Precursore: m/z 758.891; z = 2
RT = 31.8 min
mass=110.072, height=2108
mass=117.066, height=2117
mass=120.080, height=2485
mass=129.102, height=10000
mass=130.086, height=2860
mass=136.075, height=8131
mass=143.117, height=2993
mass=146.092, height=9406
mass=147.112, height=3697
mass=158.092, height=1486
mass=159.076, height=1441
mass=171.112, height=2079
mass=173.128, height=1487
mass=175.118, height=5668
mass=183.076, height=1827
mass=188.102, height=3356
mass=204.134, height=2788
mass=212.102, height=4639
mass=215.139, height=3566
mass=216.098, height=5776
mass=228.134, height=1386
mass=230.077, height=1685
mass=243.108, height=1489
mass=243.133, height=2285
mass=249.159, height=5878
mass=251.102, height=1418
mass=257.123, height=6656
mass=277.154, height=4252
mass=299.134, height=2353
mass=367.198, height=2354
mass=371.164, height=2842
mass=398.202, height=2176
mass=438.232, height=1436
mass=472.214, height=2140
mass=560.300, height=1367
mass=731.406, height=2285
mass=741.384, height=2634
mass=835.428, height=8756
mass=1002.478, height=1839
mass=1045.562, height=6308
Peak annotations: 147.112 -> y1 | 204.134 -> y2 | 367.198 -> y3 | 438.232 -> y4 | 835.428 -> y8 | 1045.562 -> y10 | 257.123 -> b2 | 371.164 -> b3 | 472.214 -> b4 | 129.102 -> y1-H2O | 130.086 -> y1-NH3 | 299.134 -> internal PSN | 398.202 -> internal PSNV | 136.075 -> immonium Y
Sequences that fit:
  [Carbamidomethyl]-AQNTPLPSNVAYGK, more likely than not
Measured neutral mass: 1515.767 Da

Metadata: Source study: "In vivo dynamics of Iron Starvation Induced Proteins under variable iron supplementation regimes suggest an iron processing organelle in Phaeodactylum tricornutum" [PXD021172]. The sample was prepared from Phaeodactylum tricornutum. Enzyme: trypsin. Recorded on Q Exactive Plus.